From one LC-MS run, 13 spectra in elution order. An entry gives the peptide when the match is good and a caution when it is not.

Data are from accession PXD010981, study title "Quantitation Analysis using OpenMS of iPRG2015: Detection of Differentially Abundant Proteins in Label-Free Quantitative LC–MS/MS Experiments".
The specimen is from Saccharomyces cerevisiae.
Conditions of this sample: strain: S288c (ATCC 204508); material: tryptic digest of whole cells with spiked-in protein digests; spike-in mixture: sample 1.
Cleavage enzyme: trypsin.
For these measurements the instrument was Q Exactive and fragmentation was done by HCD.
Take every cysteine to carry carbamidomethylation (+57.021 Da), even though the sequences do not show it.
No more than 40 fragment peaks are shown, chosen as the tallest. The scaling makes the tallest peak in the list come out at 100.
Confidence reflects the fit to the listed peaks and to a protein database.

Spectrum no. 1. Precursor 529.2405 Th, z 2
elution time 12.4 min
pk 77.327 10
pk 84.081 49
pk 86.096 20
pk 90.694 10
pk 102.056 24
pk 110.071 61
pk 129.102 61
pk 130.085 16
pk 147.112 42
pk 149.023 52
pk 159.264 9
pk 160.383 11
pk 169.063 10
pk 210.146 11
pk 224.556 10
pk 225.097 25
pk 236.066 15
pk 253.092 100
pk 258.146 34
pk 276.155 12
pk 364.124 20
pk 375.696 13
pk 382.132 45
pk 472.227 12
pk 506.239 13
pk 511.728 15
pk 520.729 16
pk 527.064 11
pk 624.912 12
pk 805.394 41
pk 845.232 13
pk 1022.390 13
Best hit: DHEVATEEK (prob. 0.99)
Share of listed intensity explained: 69%; Order not fixed by the main ion series: D1-H2, V4-A5, T6-E7
Peaks accounted for:
  84.081 imm. K-NH3
  102.056 imm. E
  110.071 imm. H
  129.102 y1-H2O
  130.085 y1-NH3
  147.112 y1
  225.097 a2
  253.092 b2
  258.146 y2-H2O
  276.155 y2
  364.124 b3-H2O
  382.132 b3
  506.239 y4
  520.729 p-NH3^2
  805.394 y7

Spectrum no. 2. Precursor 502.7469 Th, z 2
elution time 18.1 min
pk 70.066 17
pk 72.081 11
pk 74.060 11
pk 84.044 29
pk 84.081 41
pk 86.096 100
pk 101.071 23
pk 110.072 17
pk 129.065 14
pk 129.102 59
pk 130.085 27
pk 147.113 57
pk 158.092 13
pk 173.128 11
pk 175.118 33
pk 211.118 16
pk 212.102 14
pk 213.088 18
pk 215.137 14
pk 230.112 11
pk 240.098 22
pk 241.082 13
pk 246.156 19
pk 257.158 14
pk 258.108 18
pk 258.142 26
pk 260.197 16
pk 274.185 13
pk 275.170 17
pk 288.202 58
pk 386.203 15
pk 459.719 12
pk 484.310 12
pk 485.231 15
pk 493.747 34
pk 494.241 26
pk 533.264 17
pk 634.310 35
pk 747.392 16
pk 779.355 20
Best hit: QELTEEQK (prob. 0.99)
Share of listed intensity explained: 64%; Order not fixed by the main ion series: Q1-E2
Peaks accounted for:
  74.060 imm. T
  84.044 imm. E-H2O
  84.081 imm. K-NH3
  86.096 imm. L/I
  101.071 a1
  129.102 y1-H2O
  130.085 y1-NH3
  147.113 y1
  215.137 int. LT
  230.112 a2
  240.098 b2-H2O
  241.082 b2-NH3
  258.108 b2
  258.142 y2-NH3
  275.170 y2
  386.203 y3-H2O
  493.747 p-H2O^2
  494.241 p-NH3^2
  533.264 y4
  634.310 y5
  747.392 y6

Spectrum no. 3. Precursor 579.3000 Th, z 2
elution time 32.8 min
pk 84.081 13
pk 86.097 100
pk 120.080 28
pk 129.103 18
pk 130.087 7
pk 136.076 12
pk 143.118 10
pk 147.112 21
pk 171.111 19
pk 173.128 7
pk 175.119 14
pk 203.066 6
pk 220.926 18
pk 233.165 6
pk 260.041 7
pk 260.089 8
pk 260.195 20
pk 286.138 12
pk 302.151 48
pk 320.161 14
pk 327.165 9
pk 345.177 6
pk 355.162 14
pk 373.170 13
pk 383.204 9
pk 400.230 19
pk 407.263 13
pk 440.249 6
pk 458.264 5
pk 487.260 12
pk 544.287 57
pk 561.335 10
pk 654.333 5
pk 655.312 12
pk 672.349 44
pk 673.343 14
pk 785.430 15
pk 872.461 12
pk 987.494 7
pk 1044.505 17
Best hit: IGDSLQGSPQR (prob. 0.99)
Share of listed intensity explained: 60%; Order not fixed by the main ion series: P9-Q10
Peaks accounted for:
  86.097 imm. L/I
  143.118 a2
  171.111 b2
  175.119 y1
  203.066 int. DS
  260.089 int. GDS
  286.138 b3
  345.177 a4
  355.162 b4-H2O
  373.170 b4
  383.204 y3-NH3
  400.230 y3
  487.260 y4
  544.287 y5
  654.333 y6-H2O
  655.312 y6-NH3
  672.349 y6
  785.430 y7
  872.461 y8
  987.494 y9
  1044.505 y10

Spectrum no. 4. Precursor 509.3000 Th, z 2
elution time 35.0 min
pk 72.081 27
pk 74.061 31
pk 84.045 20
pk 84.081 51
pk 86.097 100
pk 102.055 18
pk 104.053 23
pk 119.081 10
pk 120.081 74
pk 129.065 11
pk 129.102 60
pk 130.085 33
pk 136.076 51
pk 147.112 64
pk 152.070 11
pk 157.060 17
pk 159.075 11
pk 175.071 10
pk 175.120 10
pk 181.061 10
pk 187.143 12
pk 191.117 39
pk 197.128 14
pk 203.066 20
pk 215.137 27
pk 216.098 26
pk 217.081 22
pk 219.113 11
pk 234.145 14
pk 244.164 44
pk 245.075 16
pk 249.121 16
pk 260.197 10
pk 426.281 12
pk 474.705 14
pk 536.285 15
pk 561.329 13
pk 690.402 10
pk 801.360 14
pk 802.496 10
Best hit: TNALETLKK (prob. 0.90)
Share of listed intensity explained: 41%; Order not fixed by the main ion series: T1-N2, A3-K8
Peaks accounted for:
  74.061 a1
  84.045 imm. E-H2O
  84.081 imm. K-NH3
  86.097 imm. L/I
  102.055 imm. E
  129.102 y1-H2O
  130.085 y1-NH3
  147.112 y1
  216.098 b2
  802.496 y7

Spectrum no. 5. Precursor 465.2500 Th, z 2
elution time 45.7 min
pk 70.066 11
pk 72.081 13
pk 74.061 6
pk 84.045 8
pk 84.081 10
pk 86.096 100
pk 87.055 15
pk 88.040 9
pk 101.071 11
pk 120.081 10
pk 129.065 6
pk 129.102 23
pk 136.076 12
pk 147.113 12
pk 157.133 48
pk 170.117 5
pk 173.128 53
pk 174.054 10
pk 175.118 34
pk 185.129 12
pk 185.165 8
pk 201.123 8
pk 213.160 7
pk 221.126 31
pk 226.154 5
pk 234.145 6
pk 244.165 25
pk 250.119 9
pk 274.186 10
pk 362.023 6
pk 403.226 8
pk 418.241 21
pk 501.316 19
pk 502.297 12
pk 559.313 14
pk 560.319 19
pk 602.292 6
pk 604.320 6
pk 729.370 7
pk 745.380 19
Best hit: SLQEDIPK (prob. 0.90)
Share of listed intensity explained: 43%; Order not fixed by the main ion series: S1-L2, Q3-I6
Peaks accounted for:
  70.066 imm. P
  84.045 imm. E-H2O
  84.081 imm. K-NH3
  86.096 imm. L/I
  88.040 imm. D
  101.071 imm. Q
  129.102 y1-H2O
  147.113 y1
  173.128 a2
  201.123 b2
  226.154 y2-H2O
  244.165 y2
  729.370 y6

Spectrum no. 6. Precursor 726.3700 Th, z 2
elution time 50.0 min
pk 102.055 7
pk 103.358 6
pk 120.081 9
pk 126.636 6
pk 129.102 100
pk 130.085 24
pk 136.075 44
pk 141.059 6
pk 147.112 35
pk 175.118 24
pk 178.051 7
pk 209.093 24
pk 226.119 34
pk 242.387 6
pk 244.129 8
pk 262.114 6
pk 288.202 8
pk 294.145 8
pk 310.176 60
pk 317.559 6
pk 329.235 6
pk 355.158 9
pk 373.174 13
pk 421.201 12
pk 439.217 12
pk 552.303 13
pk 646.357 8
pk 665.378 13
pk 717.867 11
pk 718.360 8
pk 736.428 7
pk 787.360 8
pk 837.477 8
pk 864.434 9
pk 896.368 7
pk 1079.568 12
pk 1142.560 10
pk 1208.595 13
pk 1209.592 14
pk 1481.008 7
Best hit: DKENQTALLEYK (prob. 0.99)
Share of listed intensity explained: 74%; Order not fixed by the main ion series: D1-K2, N4-Q5
Peaks accounted for:
  102.055 imm. E
  129.102 y1-H2O
  130.085 y1-NH3
  136.075 imm. Y
  147.112 y1
  226.119 b2-H2O
  244.129 b2
  310.176 y2
  355.158 b3-H2O
  373.174 b3
  421.201 y3-H2O
  439.217 y3
  552.303 y4
  665.378 y5
  717.867 p-NH3^2
  736.428 y6
  787.360 b7
  837.477 y7
  1079.568 y9
  1142.560 b10
  1208.595 y10
  1209.592 y10 13C

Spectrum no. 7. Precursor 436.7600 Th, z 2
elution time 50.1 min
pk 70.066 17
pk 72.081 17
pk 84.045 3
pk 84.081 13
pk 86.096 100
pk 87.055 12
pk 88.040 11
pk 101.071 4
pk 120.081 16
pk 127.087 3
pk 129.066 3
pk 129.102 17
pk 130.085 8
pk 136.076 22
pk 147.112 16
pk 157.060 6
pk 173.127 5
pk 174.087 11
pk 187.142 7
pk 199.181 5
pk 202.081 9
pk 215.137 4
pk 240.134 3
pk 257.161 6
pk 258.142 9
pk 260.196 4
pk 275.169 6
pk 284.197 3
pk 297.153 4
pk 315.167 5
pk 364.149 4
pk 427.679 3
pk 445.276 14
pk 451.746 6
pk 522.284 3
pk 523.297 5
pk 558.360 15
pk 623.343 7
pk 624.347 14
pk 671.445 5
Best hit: NSLLGIQK (prob. 0.90)
Share of listed intensity explained: 61%; Order not fixed by the main ion series: N1-S2, G5-I6
Peaks accounted for:
  84.045 imm. Q-NH3
  84.081 imm. K-NH3
  86.096 imm. L/I
  87.055 a1
  101.071 imm. Q
  129.102 y1-H2O
  130.085 y1-NH3
  147.112 y1
  174.087 a2
  202.081 b2
  257.161 y2-H2O
  258.142 y2-NH3
  275.169 y2
  284.197 int. LLG
  297.153 b3-H2O
  315.167 b3
  445.276 y4
  558.360 y5
  671.445 y6

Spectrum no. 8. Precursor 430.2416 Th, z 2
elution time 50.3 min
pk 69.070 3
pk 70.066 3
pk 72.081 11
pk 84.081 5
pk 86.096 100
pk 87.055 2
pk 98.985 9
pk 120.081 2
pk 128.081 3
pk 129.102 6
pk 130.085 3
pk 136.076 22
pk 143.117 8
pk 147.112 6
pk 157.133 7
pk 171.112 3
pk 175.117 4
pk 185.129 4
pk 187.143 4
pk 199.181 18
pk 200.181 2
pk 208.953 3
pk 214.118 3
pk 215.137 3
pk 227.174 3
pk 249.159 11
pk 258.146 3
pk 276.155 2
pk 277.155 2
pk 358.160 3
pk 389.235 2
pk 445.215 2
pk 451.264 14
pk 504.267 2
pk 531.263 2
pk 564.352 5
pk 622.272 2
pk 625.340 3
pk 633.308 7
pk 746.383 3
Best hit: LLEDLEK (prob. 0.80); alternatively LLEDIEK (prob. 0.20)
I/L variants: identical fragment masses.
Peaks accounted for under the best match:
  84.081 imm. K-NH3
  86.096 imm. L/I
  129.102 y1-H2O
  130.085 y1-NH3
  147.112 y1
  199.181 a2
  227.174 b2
  258.146 y2-H2O
  276.155 y2
  358.160 int. LED
  389.235 y3
  504.267 y4
  633.308 y5
  746.383 y6

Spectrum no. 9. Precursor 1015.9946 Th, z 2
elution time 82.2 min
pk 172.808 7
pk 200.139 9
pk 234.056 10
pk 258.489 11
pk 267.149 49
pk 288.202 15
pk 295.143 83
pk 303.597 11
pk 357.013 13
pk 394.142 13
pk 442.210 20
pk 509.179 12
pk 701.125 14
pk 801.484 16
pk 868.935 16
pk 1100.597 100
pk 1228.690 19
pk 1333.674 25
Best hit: FFFMDDKPSDISVQQVK (prob. 0.90)
Share of listed intensity explained: 72%; Order not fixed by the main ion series: M4-D6, P8-D10, I11-K17
Peaks accounted for:
  267.149 a2
  295.143 b2
  394.142 int. FMD
  442.210 b3
  801.484 y7
  868.935 y15^2
  1100.597 y10
  1228.690 y11

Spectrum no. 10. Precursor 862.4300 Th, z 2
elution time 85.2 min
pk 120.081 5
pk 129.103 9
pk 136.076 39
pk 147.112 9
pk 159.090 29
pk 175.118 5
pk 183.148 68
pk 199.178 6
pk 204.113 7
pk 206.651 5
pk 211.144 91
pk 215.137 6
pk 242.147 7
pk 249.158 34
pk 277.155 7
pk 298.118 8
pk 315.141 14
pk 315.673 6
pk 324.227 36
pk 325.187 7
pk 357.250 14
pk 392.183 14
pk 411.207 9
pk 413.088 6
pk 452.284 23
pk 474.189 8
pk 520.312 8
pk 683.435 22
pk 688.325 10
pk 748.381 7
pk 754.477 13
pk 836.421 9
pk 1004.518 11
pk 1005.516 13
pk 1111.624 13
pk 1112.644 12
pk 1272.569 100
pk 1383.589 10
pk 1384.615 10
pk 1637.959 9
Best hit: PLLQPSTCFCYPLK (prob. 0.90)
Share of listed intensity explained: 57%; Order not fixed by the main ion series: P1-L2, P5-C10, P12-L13
Peaks accounted for:
  120.081 imm. F
  129.103 y1-H2O
  136.076 imm. Y
  147.112 y1
  183.148 a2
  211.144 b2
  242.147 int. LQ
  324.227 b3
  357.250 y3
  452.284 b4
  520.312 y4
  1272.569 y10

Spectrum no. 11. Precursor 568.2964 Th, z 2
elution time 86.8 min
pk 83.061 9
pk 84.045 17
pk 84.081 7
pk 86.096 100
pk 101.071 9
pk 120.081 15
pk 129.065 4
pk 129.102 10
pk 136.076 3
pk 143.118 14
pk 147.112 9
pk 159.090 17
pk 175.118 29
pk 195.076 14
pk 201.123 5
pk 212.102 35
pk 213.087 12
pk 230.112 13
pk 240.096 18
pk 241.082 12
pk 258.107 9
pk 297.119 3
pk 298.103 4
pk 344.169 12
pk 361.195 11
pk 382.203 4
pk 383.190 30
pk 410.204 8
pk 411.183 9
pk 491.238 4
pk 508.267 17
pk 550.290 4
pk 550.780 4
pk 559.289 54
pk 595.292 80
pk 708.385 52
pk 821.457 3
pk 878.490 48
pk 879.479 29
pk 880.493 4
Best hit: QEGLISFWR (prob. 0.99)
Share of listed intensity explained: 74%; Order not fixed by the main ion series: Q1-E2
Peaks accounted for:
  84.045 imm. E-H2O
  86.096 imm. L/I
  101.071 a1
  120.081 imm. F
  159.090 imm. W
  175.118 y1
  201.123 int. IS
  230.112 a2
  240.096 b2-H2O
  241.082 b2-NH3
  258.107 b2
  297.119 b3-H2O
  298.103 b3-NH3
  344.169 y2-NH3
  361.195 y2
  410.204 b4-H2O
  411.183 b4-NH3
  491.238 y3-NH3
  508.267 y3
  559.289 p-H2O^2
  595.292 y4
  708.385 y5
  821.457 y6
  878.490 y7

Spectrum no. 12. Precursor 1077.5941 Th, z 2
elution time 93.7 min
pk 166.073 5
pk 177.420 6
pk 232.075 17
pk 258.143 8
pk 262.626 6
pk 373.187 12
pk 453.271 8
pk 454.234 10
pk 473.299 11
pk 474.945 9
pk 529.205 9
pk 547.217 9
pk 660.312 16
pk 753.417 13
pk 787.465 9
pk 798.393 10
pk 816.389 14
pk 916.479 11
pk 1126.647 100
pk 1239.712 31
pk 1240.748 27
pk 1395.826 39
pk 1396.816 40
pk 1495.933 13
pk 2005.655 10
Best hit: VICASEVGVIPIENSLVVQK (prob. 0.90)
Share of listed intensity explained: 62%; Order not fixed by the main ion series: V1-C3, A4-E6, P11-E13, N14-L16, V17-K20
Peaks accounted for:
  232.075 int. CA
  258.143 y2-NH3
  373.187 b3
  453.271 int. IPIE
  473.299 y4
  660.312 b6
  787.465 y7
  798.393 b8-H2O
  816.389 b8
  1126.647 y10
  1239.712 y11
  1395.826 y13

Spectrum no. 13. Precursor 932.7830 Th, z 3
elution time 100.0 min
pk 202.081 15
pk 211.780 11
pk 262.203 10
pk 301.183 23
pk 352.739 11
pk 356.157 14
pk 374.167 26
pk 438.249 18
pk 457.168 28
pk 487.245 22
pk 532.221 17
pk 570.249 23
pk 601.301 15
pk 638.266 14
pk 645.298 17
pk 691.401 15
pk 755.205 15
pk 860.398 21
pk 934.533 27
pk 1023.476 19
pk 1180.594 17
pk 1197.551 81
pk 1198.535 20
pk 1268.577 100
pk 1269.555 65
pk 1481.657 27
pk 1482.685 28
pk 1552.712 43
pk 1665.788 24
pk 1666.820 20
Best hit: ATSNICTAQALLANVASSYCVYHGPK (prob. 0.90)
Share of listed intensity explained: 57%; Order not fixed by the main ion series: A1-N4, C6-L11, N14-V15, C20-V21, G24-K26
Peaks accounted for:
  202.081 int. SN
  301.183 y3
  356.157 b4-H2O
  374.167 b4
  438.249 y4
  487.245 b5
  601.301 y5
  860.398 y7
  1023.476 y8
  1197.551 y10
  1268.577 y11
  1481.657 y13
  1552.712 y14
  1665.788 y15